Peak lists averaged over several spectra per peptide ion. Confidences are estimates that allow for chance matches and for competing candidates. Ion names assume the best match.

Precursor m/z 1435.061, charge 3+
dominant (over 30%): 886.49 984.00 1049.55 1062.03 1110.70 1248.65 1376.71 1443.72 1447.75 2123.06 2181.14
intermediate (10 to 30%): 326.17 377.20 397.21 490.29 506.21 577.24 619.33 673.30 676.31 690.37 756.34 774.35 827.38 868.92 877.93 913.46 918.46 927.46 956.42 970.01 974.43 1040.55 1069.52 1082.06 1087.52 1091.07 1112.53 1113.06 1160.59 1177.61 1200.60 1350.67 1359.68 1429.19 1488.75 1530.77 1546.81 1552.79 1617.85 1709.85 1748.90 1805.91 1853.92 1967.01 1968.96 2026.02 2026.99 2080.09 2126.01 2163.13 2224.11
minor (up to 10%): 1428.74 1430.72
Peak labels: 377.20 (y3 +TEK); 490.29 (y4 +I); 619.33 (y5 +E); 690.37 (y6 +A); 886.49 (y8 +PV); 1049.55 (y9 +Y); 1177.61 (y10 +Q); 1248.65 (y11 +A); 1376.71 (y12 +Q); 1447.75 (y13 +A); 1546.81 (y14 +V); 1617.85 (y15 +A); 1748.90 (y16 +M); 1805.91 (y17 +G); 1968.96 (y18 +Y); 2026.02 (y19 +G); 2123.06 (y20 +P); 1062.03 (y20++); 2224.11 (y21 +T); 1430.72 (y27++); 673.30 (b6); 774.35 (b7 +T); 974.43 (b9 +AE); 1087.52 (b10 +L); 1200.60 (b11 +L); 1443.72 (b13 +KN[+0.9840]); 1530.77 (b14 +S); 877.93 (b16++ +HS); 1853.92 (b17 +V); 927.46 (b17++); 1967.01 (b18 +I); 984.00 (b18++); 2080.09 (b19 +I); 1040.55 (b19++); 2181.14 (b20 +T); 1091.07 (b20++); 1428.74 (b27++); 1160.59 (y10-NH3); 1359.68 (y12-NH3); 326.17 (b3-H2O); 397.21 (b4-H2O); 756.34 (b7-H2O); 827.38 (b8-H2O); 956.42 (b9-H2O); 1069.52 (b10-H2O); 868.92 (b16-H2O++); 918.46 (b17-H2O++); 2163.13 (b20-H2O); 1082.06 (b20-H2O++); 506.21 (internal PGYGM); 577.24 (internal PGYGMA); 2026.99 (y19 M+1)
Candidate: EITAEETAELLKN[+0.9840]SHSVIITPGYGMAVAQAQYPVAEITEK (very strong)
Modified residues: deamidation on N13; Calculated mass: 4302.1617 Da; Bond coverage: 28 of 39; Protein's organism: Escherichia coli; Order not fixed by the main ion series: E1-E6, A8-E9, K12-N13, H15-S16, P33-V34, T38-K40

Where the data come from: This one is from Escherichia coli. The fragments were produced by HCD.